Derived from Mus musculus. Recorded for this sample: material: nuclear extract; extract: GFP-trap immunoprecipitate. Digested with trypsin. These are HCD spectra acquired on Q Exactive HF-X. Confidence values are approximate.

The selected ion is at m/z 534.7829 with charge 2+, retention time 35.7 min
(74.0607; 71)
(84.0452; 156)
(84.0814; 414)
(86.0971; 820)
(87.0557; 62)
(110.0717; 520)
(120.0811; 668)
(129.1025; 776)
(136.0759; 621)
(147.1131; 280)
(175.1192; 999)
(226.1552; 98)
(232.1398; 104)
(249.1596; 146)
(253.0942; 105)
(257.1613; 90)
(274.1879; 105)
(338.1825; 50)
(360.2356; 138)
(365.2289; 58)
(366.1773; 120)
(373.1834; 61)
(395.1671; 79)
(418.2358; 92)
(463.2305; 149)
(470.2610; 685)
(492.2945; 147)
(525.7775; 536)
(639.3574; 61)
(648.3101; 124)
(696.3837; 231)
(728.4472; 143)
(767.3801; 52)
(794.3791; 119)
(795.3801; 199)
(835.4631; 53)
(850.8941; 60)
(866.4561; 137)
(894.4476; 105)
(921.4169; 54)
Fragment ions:
- y1 +R, 175.1192
- y2 +V, 274.1879
- y4 +AF, 492.2945
- y5 +F, 639.3574
- y6 +G, 696.3837
- y8++ +SR, 470.2610
- b3 +ESR, 373.1834
- b6 +GFA, 648.3101
- b7 +F, 795.3801
- b8 +V, 894.4476
- y2-NH3, 257.1613
- y7-NH3, 835.4631
- y7-NH3++, 418.2358
- a7, 767.3801
- a8, 866.4561
- prec-H2O++, 525.7775
- immonium E-H2O, 84.0452
- immonium F, 120.0811
Proposed peptide: ESRGFAFVR
ID confidence: 99%
Competing matches: -
Mods: none
Formula: C48H73N15O13
Mass error: +0.0 ppm
Matched intensity: 47%